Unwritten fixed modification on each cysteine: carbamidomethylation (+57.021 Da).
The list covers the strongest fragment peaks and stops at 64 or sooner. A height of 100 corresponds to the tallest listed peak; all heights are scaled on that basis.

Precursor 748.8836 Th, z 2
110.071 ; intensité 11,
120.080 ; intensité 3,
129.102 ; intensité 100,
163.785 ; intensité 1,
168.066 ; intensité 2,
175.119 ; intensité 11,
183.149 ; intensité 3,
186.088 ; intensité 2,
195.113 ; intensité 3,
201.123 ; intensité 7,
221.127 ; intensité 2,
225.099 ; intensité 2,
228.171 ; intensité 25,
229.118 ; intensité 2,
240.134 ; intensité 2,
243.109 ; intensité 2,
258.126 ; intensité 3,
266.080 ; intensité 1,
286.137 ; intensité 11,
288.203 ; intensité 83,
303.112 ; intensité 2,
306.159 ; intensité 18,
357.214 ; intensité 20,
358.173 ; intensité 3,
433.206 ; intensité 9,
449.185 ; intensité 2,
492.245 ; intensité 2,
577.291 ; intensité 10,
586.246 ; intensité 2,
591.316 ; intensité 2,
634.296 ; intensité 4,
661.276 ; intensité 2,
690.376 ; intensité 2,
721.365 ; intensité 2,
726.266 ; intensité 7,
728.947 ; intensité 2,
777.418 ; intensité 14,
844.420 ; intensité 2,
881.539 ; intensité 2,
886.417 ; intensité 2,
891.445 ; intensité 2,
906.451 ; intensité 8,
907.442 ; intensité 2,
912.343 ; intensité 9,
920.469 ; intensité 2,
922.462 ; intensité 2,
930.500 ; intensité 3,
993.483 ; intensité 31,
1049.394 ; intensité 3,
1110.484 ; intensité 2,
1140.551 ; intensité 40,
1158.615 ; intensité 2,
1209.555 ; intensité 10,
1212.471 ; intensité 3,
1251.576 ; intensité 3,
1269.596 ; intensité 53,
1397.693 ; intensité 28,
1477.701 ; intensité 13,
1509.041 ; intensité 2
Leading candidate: VKEFSESLSSDIR 99%
Monoisotopic mass: 1495.7518 Da; Error: +0.5 ppm; Matched intensity: 59%; Backbone bonds with an ion: 10 of 12; Protein match: Phosphatase PP2A regulatory subunit A/Splicing factor 3B subunit 1-like HEAT repeat domain-containing protein (NEMVEDRAFT_v1g237453, A7SRI7); Location: 306-318; Taxon: Nematostella vectensis; Neutral mass: 1495.753 Da
Assignments: 120.08 -> Imm-F; 175.12 -> y1+; 201.12 -> int SL; 228.17 -> b2+; 229.12 -> int DI; 288.20 -> y2+; 357.21 -> b3+; 492.25 -> int KEFS; 577.29 -> y5+; 591.32 -> b5+; 690.38 -> y6+; 777.42 -> y7+; 906.45 -> y8+; 920.47 -> b8+; 993.48 -> y9+; 1140.55 -> y10+; 1209.56 -> b11+; 1251.58 -> y11-H2O+; 1269.60 -> y11+; 1397.69 -> y12+

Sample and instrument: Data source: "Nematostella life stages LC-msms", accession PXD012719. The sample was prepared from Nematostella vectensis. The study compares proteomes, especially toxin abundances, across life stages of the sea anemone Nematostella vectensis. Unfertilized eggs (4 replicates) were re-run separately from other stages to avoid carry-over of abundant adult toxins, and one adult female sample was re-run for comparability with the earlier dataset. The protease here was trypsin. Data acquired on Q Exactive. Fragment peaks have been charge-reduced to 1+ wherever their charge could be determined.